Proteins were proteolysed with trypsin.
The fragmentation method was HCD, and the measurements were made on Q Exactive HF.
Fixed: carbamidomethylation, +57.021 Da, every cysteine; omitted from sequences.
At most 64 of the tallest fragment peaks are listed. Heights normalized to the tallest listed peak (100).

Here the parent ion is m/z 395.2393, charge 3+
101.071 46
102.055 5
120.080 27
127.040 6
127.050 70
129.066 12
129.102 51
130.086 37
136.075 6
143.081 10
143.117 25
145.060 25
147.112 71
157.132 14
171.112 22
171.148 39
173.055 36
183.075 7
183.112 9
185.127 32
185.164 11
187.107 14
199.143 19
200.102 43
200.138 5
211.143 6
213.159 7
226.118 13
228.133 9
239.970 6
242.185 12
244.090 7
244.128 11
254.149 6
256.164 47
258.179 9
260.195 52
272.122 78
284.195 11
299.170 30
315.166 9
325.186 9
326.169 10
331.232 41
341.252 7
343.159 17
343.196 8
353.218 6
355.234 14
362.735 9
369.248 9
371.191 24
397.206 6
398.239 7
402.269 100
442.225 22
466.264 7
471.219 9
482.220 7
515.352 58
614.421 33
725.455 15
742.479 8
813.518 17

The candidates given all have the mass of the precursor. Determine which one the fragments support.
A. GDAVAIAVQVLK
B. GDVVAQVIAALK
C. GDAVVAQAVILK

Which one? B, GDVVAQVIAALK.

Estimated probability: 0.99
Annotation: 147.112: y1 +K | 260.195: y2 +L | 331.232: y3 +A | 402.269: y4 +A | 515.352: y5 +I | 258.179: y5^2 | 614.421: y6 +V | 742.479: y7 +Q | 813.518: y8 +A | 173.055: b2 +GD | 272.122: b3 +V | 371.191: b4 +V | 442.225: b5 +A | 129.102: y1-H2O | 130.086: y1-NH3 | 242.185: y2-H2O | 725.455: y7-NH3 | 145.060: a2 | 244.128: a3 | 343.196: a4 | 143.081: AA internal | 143.117: VA-CO internal | 157.132: IA-CO internal | 171.112: VA internal | 171.148: VV-CO internal | 185.127: IA internal | 185.164: VI-CO internal | 199.143: VV internal | 200.102: AQ internal | 200.138: QV-CO internal | 213.159: VI internal | 228.133: QV internal | 256.164: IAA internal | 284.195: VIA internal | 299.170: VAQ internal | 355.234: VIAA internal | 369.248: IAAL internal | 398.239: VVAQ internal | 101.071: imm. Q